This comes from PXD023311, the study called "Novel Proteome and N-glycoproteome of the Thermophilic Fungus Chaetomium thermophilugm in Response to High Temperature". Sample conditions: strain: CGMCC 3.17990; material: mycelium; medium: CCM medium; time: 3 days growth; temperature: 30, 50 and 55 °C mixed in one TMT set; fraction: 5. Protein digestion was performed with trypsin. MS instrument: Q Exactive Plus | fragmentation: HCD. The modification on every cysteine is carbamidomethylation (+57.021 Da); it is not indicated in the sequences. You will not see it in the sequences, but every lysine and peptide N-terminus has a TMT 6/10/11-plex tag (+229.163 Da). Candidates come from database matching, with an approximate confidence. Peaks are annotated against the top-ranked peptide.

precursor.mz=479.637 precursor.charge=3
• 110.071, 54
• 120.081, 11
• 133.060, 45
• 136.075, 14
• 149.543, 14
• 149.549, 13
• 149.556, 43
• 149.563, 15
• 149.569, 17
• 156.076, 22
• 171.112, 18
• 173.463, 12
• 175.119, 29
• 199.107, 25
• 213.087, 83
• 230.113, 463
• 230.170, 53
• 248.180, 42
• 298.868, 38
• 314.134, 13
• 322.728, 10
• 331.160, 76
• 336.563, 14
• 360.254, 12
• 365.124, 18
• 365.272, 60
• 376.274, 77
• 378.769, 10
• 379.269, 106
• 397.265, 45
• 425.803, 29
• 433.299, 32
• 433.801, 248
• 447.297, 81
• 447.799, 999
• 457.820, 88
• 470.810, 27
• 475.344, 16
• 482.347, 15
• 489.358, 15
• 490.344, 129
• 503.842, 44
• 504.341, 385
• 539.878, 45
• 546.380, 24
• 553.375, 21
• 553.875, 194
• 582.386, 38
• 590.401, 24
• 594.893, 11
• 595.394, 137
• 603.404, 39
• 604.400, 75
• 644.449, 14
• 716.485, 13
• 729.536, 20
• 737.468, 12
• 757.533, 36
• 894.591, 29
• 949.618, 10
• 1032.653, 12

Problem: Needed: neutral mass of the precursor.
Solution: 1435.889 Da, i.e. (m/z − 1.00728) × 3.

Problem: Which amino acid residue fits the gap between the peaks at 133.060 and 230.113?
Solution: Subtraction gives 97.053, which matches the residue mass of proline (P) (97.053).

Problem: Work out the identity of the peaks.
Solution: 133.060 (y1+ +N) | 230.113 (y2+ +P) | 331.160 (y3+ +T) | 644.449 (b2+ +KG) | 322.728 (b2++) | 757.533 (b3+ +I) | 379.269 (b3++) | 894.591 (b4+ +H) | 447.799 (b4++) | 504.341 (b5++ +I) | 553.875 (b6++ +V) | 604.400 (b7++ +T) | 213.087 (y2-NH3+) | 314.134 (y3-NH3+) | 595.394 (b7-H2O++) | 729.536 (a3+) | 171.112 (internal GI) | 199.107 (internal TP) | 110.071 (Imm-H) | 230.170 (whole tag)

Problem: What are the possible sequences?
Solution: KGIHIVTPN
Confidence: very high

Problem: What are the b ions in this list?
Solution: b2, b3, b4, b5, b6 and b7.

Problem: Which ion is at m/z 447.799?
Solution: The m/z 447.799 peak is b4++, meaning the first 4 residues (KGIH), charge 2+.

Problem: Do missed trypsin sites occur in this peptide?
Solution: Yes; the enzyme missed 1, after K1.

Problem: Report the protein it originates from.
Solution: Homoserine dehydrogenase (CTHT_0043810, G0S8X8, Chaetomium thermophilum), residues 111 to 119.